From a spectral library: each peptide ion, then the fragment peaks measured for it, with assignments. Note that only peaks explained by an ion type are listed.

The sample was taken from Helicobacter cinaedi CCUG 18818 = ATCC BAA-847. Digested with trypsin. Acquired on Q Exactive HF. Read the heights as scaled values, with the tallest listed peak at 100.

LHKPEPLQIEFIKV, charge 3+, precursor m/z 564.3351
943.537|22% b8
876.517|18% y7
859.490|17% y7-NH3
815.468|15% b7
748.468|20% y6
635.379|25% y5
605.340|25% b5
593.332|18% b10++
518.262|15% internal QIEF
506.331|17% y4
472.272|25% b8++
463.759|21% b8-NH3++
408.240|22% b7++
390.201|42% internal IEF
379.244|19% b3
351.700|31% b6++
339.200|20% internal PLQ
251.150|100% b2
246.181|76% y2
223.155|19% a2
120.081|68% immonium F
110.071|35% immonium H
102.055|13% immonium E
Estimated confidence: confident, 99%

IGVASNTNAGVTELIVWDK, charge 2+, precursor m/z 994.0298
1646.839|16% y15
1629.803|6% y15-NH3
1559.813|12% y14
1445.761|18% y13
1344.715|26% y12
1327.678|8% b14
1230.673|28% y11
1214.611|8% b13
1159.635|56% y10
1102.613|13% y9
1003.544|46% y8
985.523|7% precursor-NH3++
967.493|6% b11-NH3
902.501|12% y7
828.422|8% b9
811.398|9% b9-NH3
773.458|20% y6
660.372|30% y5
626.312|8% b7-NH3
625.328|6% b7-H2O
547.287|88% y4
525.271|7% b6-NH3
457.264|7% internal TELI
448.219|100% y3
431.191|7% y3-NH3
410.243|6% b5-H2O
401.180|9% internal VWD
374.167|6% internal ASNT
344.183|8% internal TEL
341.219|10% b4
329.183|8% internal AGVT
315.167|7% internal GVAS
313.223|14% a4
270.181|49% b3
262.140|43% y2
244.130|6% y2-H2O
228.134|19% internal GVA
216.097|8% internal NT
202.082|6% internal SN
171.113|26% b2
159.092|11% immonium W
157.097|7% internal GV
147.113|21% y1
130.086|8% y1-NH3
129.102|15% y1-H2O
Estimated confidence: confident, 99%

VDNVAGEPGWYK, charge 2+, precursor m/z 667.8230
1235.563|3% y11
1120.542|3% y10
1006.502|8% y9
907.430|62% y8
836.394|30% y7
779.367|3% y6
650.330|100% y5
553.274|5% y4
504.224|11% internal PGWY
496.257|9% y3
428.218|5% b4
355.159|5% internal AGEP
341.161|23% internal PGW
329.146|56% b3
312.119|4% b3-NH3
311.135|4% b3-H2O
310.176|14% y2
301.152|5% a3
292.165|3% y2-H2O
284.124|7% internal GEP
230.077|16% internal DN
215.103|27% b2
214.118|6% internal NV
187.108|8% a2
186.124|24% internal NV-CO
159.092|8% immonium W
155.082|3% internal PG
147.113|6% y1
136.076|4% immonium Y
130.087|3% y1-NH3
129.103|6% y1-H2O
Estimated confidence: confident, 99%

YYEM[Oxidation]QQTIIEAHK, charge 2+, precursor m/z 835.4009
1214.604|12% y10
1067.594|13% y9
1050.555|24% y9-NH3
939.528|20% y8
922.493|20% y8-NH3
811.466|37% y7
710.420|27% y6
597.335|35% y5
484.251|39% y4
456.175|18% b3
355.211|28% y3
327.135|30% b2
299.139|100% a2
284.171|45% y2
277.085|14% internal EM[Oxidation]
276.101|12% internal M[Oxidation]Q
266.161|16% y2-H2O
259.076|16% internal EM[Oxidation]-H2O
209.103|24% internal AH
147.112|16% y1
136.076|87% immonium Y
129.103|13% y1-H2O
110.072|27% immonium H
Estimated confidence: confident, 99%

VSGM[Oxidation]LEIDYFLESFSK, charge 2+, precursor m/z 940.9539
1490.745|34% y12
1377.657|67% y11
1359.648|12% y11-H2O
1248.616|83% y10
1135.532|100% y9
1020.504|55% y8
857.440|52% y7
710.373|54% y6
633.290|14% b6
597.288|60% y5
579.278|15% y5-H2O
569.293|25% b6-CH4SO
539.250|17% internal IDYF
504.251|9% b5
476.255|23% a5
468.246|100% y4
447.189|12% internal GM[Oxidation]LE
440.250|13% b5-CH4SO
426.166|22% internal DYF
405.179|31% internal SGM[Oxidation]L
391.164|59% b4
390.170|8% internal M[Oxidation]LE
381.213|32% y3
373.153|9% b4-H2O
327.166|9% b4-CH4SO
318.148|19% internal GM[Oxidation]L
292.096|67% internal SGM[Oxidation]
279.098|8% internal DY
274.085|13% internal SGM[Oxidation]-H2O
261.127|14% internal M[Oxidation]L
244.129|41% b3
243.134|26% internal LE
234.145|46% y2
233.132|11% internal M[Oxidation]L-CO
226.119|54% b3-H2O
216.135|11% a3
205.064|51% internal GM[Oxidation]
187.108|11% b2
159.113|13% a2
147.113|16% y1
136.076|9% immonium Y
129.102|15% y1-H2O
120.081|17% immonium F
Estimated confidence: confident, 99%

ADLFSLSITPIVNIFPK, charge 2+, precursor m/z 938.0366
1428.842|30% y13
1341.813|18% y12
1228.731|70% y11
1141.702|29% y10
1028.616|86% y9
927.568|100% y8
717.431|24% y6
684.413|23% internal PIVNIF
629.331|18% b6-H2O
618.363|35% y5
537.340|40% internal PIVNI
516.246|24% b5-H2O
424.257|33% internal PIVN
327.204|18% internal IVN
310.213|15% internal PIV
300.155|70% b3
244.166|59% y2
187.072|30% b2
159.076|15% a2
120.081|90% immonium F
Estimated confidence: confident, 99%